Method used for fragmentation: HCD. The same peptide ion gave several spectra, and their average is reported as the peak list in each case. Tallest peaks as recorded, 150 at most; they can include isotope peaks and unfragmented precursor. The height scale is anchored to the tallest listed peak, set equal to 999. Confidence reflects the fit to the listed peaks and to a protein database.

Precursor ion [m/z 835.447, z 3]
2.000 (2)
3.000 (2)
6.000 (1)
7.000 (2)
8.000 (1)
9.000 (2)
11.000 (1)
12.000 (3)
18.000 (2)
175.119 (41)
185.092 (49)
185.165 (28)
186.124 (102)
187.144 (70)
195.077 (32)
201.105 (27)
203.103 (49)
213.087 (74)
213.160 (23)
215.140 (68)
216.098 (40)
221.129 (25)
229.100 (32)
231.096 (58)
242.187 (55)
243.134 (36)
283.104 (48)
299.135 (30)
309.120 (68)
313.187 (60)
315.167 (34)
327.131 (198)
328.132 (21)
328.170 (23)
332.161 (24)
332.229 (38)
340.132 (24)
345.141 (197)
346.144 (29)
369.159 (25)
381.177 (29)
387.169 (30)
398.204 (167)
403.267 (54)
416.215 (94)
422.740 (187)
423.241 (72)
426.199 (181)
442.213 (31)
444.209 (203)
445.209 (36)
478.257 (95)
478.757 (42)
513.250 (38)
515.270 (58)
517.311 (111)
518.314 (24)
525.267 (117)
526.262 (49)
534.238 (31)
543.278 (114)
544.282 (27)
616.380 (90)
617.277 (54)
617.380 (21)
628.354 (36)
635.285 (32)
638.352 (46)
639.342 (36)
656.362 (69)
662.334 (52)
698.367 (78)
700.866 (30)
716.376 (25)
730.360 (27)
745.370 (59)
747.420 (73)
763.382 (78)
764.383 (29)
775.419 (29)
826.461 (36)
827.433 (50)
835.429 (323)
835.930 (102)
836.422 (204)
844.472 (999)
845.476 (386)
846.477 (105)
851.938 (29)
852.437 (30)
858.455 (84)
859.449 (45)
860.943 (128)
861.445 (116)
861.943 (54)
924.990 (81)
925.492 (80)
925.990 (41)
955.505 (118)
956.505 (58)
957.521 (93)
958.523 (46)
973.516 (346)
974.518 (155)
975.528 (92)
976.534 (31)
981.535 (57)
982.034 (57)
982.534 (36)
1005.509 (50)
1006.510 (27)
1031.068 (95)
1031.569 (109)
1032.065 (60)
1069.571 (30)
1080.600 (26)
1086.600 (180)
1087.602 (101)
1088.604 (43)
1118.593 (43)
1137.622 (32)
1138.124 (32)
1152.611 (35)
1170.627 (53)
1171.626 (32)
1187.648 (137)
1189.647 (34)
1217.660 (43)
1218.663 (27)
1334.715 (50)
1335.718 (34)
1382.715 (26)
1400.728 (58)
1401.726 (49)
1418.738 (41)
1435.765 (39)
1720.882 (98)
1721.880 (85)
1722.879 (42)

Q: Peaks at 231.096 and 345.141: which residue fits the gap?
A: The residue matching the gap of 114.045 is asparagine (N), residue mass 114.043.

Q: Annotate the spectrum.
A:
mz,ion
332.229,y3
403.267,y4
517.311,y5
616.380,y6
747.420,y7
844.472,y8
422.740,y8^2
973.516,y9
1086.600,y10
1187.648,y11
1334.715,y12
1435.765,y13
1720.882,y16
860.943,y16^2
924.990,y17^2
981.535,y18^2
1031.068,y19^2
1080.600,y20^2
1137.622,y21^2
231.096,b2
345.141,b3
444.209,b4
543.278,b5
656.362,b6
1069.571,b10
1170.627,b11
1418.738,b13
955.505,y9-H2O
478.257,y9-H2O^2
851.938,y16-H2O^2
213.087,b2-H2O
327.131,b3-H2O
426.199,b4-H2O
525.267,b5-H2O
638.352,b6-H2O
639.342,b6-NH3
1152.611,b11-H2O
1400.728,b13-H2O
700.866,b13-H2O^2
203.103,a2
416.215,a4
185.165,internal VL-CO
186.124,internal GK
187.144,internal TI-CO
201.105,internal PM-CO
213.160,internal VL
215.140,internal TI
216.098,internal TN
229.100,internal PM
242.187,internal LK
243.134,internal IE
313.187,internal NVV
315.167,internal TNV
328.170,internal PMV
387.169,internal PGMT
442.213,internal PMVN
513.250,internal PMVNA
534.238,internal PGMTF
635.285,internal PGMTFT
328.132,b3-H2O isotope
346.144,b3 isotope
423.241,y8^2 isotope
445.209,b4 isotope
478.757,y9-H2O^2 isotope
518.314,y5 isotope
526.262,b5-H2O isotope
544.282,b5 isotope
617.380,y6 isotope
845.476,y8 isotope
846.477,y8 2nd isotope
852.437,y16-H2O^2 isotope
861.445,y16^2 isotope
861.943,y16^2 2nd isotope
925.492,y17^2 isotope
925.990,y17^2 2nd isotope
956.505,y9-H2O isotope
974.518,y9 isotope
975.528,y9 2nd isotope
976.534,y9 3rd isotope
982.034,y18^2 isotope
982.534,y18^2 2nd isotope
1031.569,y19^2 isotope
1032.065,y19^2 2nd isotope
1087.602,y10 isotope
1088.604,y10 2nd isotope
1138.124,y21^2 isotope
1171.626,b11 isotope
1335.718,y12 isotope
1401.726,b13-H2O isotope
1721.880,y16 isotope
1722.879,y16 2nd isotope

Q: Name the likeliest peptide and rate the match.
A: ETNVVLKPGMTFTIEPMVNAGKK
Assignment confidence: 0.99
Could also be: nothing close

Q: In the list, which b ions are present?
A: b2, b3, b4, b5, b6, b10, b11 and b13.

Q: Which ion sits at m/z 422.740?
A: m/z: 422.740 | Ion: y8^2 | Description: the last 8 residues (PMVNAGKK), charge 2+

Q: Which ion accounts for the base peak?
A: m/z 844.472 corresponds to y8, i.e. the last 8 residues (PMVNAGKK), charge 1+.

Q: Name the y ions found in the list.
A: y3, y4, y5, y6, y7, y8, y9, y10, y11, y12, y13, y16, y17, y18, y19, y20 and y21.